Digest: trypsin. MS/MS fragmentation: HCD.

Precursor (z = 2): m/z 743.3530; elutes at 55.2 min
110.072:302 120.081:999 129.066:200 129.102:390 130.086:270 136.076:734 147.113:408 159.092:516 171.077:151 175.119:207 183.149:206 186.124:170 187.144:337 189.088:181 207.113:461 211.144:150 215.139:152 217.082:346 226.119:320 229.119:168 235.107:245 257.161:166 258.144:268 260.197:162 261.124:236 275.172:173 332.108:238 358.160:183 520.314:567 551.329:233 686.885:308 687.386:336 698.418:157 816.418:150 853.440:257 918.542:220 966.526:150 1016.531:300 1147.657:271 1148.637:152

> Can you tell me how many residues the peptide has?
The peptide has 13 residues.

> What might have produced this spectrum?
* TDDSTIDAFPYIK, probability 90%

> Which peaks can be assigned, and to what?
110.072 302 none
120.081 999 imm(F)
129.066 200 none
129.102 390 y1-H2O
130.086 270 y1-NH3
136.076 734 imm(Y)
147.113 408 y1
159.092 516 none
171.077 151 none
175.119 207 none
183.149 206 none
186.124 170 none
187.144 337 none
189.088 181 a2
207.113 461 none
211.144 150 none
215.139 152 none
217.082 346 b2
226.119 320 none
229.119 168 none
235.107 245 none
257.161 166 none
258.144 268 none
260.197 162 y2
261.124 236 none
275.172 173 none
332.108 238 b3
358.160 183 none
520.314 567 y4
551.329 233 none
686.885 308 none
687.386 336 none
698.418 157 none
816.418 150 none
853.440 257 y7
918.542 220 none
966.526 150 y8
1016.531 300 none
1147.657 271 none
1148.637 152 none

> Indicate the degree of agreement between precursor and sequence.
The calculated m/z is 743.3590, so the error is -8.1 ppm.

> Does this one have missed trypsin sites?
No site was missed.

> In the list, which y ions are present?
y1, y2, y4, y7 and y8.

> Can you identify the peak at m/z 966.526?
Ion y8 is the peak at m/z 966.526: the last 8 residues (IDAFPYIK), charge 1+.